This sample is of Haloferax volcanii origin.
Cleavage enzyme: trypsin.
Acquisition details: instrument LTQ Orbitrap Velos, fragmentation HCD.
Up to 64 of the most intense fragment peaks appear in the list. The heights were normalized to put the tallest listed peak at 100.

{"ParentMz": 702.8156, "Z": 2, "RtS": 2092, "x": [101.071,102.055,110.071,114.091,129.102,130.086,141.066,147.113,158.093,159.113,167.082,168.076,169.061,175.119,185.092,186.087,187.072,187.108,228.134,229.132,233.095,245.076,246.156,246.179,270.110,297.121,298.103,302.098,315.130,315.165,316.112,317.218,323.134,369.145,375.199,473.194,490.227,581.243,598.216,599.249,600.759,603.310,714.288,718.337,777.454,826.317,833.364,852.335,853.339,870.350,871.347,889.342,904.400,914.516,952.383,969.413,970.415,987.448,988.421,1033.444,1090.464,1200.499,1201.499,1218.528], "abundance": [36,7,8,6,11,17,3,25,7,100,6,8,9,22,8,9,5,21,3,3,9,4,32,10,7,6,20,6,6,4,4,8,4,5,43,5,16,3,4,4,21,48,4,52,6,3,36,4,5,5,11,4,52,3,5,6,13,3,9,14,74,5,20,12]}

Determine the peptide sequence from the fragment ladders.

Taking the precursor at m/z 702.8156 with its charge of 2+, we get a neutral mass of 1403.617 Da.

y series, reading in from the C-terminus, initial value water plus a proton (19.018):
y1 175.119: +156.101 = R
y2 246.156: +71.037 = A
y3 375.199: +129.043 = E
y4 490.227: +115.028 = D
y5 603.310: +113.083 = L/I
y6 718.337: +115.027 = D
y7 833.364: +115.027 = D
y8 904.400: +71.036 = A
y9 1033.444: +129.044 = E
y10 1090.464: +57.020 = G
y11 1218.528: +128.064 = Q
Step from the last y ion to MH+: 186.10 = possibly W, or S + V

b series read N-terminus first; origin at a proton (1.007):
b2 187.108: +186.101 = possibly S + V
b3 315.165: +128.057 = Q

These steps get as far as [186.101]QGEADDLDEAR, leaving the gaps open. Mass does not tell L from I, so L stands for either.

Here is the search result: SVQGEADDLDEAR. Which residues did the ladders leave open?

SV accounts for the 186.101 gap (calc. 186.100).
Peptide mass: 1403.616 Da (calculated).

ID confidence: firm
Peak labels: {"101.071": "imm(Q)", "102.055": "imm(E)", "158.093": "y1-NH3", "159.113": "a2", "169.061": "int(GE-H2O)", "175.119": "y1", "186.087": "int(QG)", "187.072": "int(GE)", "187.108": "b2", "228.134": "int(VQ)", "229.132": "y2-NH3", "245.076": "int(DE)", "246.156": "y2", "297.121": "int(QGE-H2O)", "298.103": "int(EAD-H2O)", "302.098": "int(ADD)", "315.130": "int(QGE)", "315.165": "b3", "316.112": "int(EAD)", "375.199": "y3", "490.227": "y4", "600.759": "y11-H2O++", "603.310": "y5", "718.337": "y6", "833.364": "y7", "904.400": "y8", "1033.444": "y9", "1090.464": "y10", "1201.499": "y11-NH3", "1218.528": "y11"}